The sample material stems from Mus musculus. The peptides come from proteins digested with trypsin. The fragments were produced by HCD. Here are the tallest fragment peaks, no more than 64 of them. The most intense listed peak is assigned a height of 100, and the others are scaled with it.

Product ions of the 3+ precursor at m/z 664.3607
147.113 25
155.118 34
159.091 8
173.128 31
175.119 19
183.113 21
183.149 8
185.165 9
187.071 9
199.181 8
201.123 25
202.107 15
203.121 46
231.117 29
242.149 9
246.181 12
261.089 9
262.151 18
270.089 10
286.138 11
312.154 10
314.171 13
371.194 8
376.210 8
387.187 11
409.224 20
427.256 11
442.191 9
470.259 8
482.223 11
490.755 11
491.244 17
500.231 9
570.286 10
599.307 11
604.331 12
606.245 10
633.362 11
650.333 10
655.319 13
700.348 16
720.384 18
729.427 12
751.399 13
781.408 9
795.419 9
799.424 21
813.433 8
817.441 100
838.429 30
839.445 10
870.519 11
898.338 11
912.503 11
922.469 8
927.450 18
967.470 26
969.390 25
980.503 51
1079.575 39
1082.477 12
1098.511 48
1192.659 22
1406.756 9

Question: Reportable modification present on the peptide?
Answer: No, none.

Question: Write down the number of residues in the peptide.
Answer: Number of residues: 19.

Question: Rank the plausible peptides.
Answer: VTEGVVDVIVYPSAADKTK
Estimated probability: 99%

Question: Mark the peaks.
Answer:
147.113 → y1
633.362 → y6
720.384 → y7
817.441 → y8
409.224 → y8²⁺
980.503 → y9
490.755 → y9²⁺
1079.575 → y10
1192.659 → y11
1406.756 → y13
201.123 → b2
387.187 → b4
700.348 → b7
799.424 → b8
912.503 → b9
183.113 → b2-H2O
312.154 → b3-H2O
781.408 → b8-H2O
173.128 → a2
187.071 → int EG
286.138 → int EGV
314.171 → int VVD
371.194 → int GVVD
427.256 → int VDVI
442.191 → int PSAAD
570.286 → int PSAADK
Apparently also in the isolation window: VMMESFIDTQK, charge 2, m/z 664.82; its peaks: b2 231.117, y4 491.244, y5 604.331, y6 751.399, y7 838.429, y8 967.470, y9 1098.511